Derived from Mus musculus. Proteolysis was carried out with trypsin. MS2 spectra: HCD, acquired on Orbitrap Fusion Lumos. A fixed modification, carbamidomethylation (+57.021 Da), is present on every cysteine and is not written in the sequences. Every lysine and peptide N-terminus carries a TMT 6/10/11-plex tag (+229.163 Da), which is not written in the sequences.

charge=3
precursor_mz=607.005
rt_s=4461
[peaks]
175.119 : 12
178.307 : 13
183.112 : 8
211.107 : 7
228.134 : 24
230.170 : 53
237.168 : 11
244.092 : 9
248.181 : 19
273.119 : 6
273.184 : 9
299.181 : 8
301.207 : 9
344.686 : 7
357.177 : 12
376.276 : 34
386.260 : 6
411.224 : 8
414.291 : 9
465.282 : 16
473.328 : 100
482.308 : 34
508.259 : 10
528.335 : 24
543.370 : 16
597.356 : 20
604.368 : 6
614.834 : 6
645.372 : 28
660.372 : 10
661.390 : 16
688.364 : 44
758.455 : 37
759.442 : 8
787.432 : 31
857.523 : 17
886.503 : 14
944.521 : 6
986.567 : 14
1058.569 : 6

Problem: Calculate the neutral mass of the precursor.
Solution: Result 1817.993 Da; calc: (m/z − 1.00728) × 3.

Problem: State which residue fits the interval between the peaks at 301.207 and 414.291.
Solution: Peak-to-peak difference 113.084; matches leucine or isoleucine (L/I), residue mass 113.084.

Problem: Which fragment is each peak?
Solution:
LN internal	228.13
cleaved tag	230.17
y2++	237.17
GSQ internal	273.12
b1	301.21
y1	376.28
b2	414.29
y2	473.33
b3	528.34
y3	604.37
a4	660.37
y4	661.39
b4	688.36
a5	759.44
b5	787.43
b6	886.50

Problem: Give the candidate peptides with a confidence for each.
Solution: ALNCVVGSQGMPK 0.99

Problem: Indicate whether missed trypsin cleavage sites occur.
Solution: The peptide contains none.

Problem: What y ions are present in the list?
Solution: y1, y2, y3 and y4.

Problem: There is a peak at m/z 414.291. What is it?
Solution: m/z 414.291 is labelled b2, which refers to the first 2 residues (AL), charge 1+.

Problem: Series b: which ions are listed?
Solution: b1, b2, b3, b4, b5 and b6.